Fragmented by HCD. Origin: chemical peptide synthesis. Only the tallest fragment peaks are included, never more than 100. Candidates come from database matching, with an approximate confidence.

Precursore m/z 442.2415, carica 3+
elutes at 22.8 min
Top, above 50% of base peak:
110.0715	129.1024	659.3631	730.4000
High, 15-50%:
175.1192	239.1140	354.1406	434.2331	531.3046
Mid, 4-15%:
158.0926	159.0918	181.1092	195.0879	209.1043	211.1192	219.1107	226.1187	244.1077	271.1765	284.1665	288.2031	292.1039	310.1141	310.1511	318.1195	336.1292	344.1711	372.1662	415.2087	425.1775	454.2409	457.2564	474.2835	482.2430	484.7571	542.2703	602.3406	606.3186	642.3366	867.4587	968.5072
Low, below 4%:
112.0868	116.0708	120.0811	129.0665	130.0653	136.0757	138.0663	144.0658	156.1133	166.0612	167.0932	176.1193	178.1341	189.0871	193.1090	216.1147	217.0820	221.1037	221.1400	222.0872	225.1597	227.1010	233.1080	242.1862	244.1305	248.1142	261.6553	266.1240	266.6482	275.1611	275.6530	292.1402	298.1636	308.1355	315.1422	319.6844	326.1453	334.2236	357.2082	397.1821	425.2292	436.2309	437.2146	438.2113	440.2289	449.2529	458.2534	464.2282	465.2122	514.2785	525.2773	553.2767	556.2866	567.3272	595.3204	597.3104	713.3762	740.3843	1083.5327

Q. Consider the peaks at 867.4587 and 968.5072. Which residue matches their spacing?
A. Peak-to-peak difference 101.0485; matches threonine (T), residue mass 101.0477.

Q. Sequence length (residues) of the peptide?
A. Its length is 12 residues.

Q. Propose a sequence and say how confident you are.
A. LKDTHAGAGWLR (prob. 0.99)

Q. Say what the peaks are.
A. 175.1192 (y1+), 288.2031 (y2+), 474.2835 (y3+), 531.3046 (y4+), 602.3406 (y5+), 659.3631 (y6+), 730.4000 (y7+), 867.4587 (y8+), 434.2331 (y8++), 968.5072 (y9+), 484.7571 (y9++), 1083.5327 (y10+), 542.2703 (y10++), 606.3186 (y11++), 242.1862 (b2+), 595.3204 (b5+), 298.1636 (b5++), 158.0926 (y1-NH3+), 271.1765 (y2-NH3+), 457.2564 (y3-NH3+), 514.2785 (y4-NH3+), 642.3366 (y6-NH3+), 713.3762 (y7-NH3+), 597.3104 (y11-H2O++), 225.1597 (b2-NH3+), 567.3272 (a5+), 129.0665 (internal AG), 181.1092 (internal HA-CO), 189.0871 (internal DT-CO), 209.1043 (internal HA), 211.1192 (internal TH-CO), 216.1147 (internal GW-CO), 217.0820 (internal DT), 221.1037 (internal TH-H2O), 239.1140 (internal TH), 244.1077 (internal GW), 244.1305 (internal KD), 266.1240 (internal HAG), 292.1402 (internal THA-H2O), 310.1511 (internal THA), 336.1292 (internal DTH-H2O), 354.1406 (internal DTH), 372.1662 (internal GAGW), 425.1775 (internal DTHA), 110.0715 (imm(H)), 112.0868 (imm(R-NH3)), 159.0918 (imm(W))

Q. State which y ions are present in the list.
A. y1, y2, y3, y4, y5, y6, y7, y8, y9, y10 and y11.

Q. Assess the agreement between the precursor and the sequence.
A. Calculation gives m/z 442.2422, hence an error of -1.6 ppm.

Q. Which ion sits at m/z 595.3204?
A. m/z 595.3204 = b5+; the first 5 residues (LKDTH), charge 1+.

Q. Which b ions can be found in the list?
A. b2 and b5.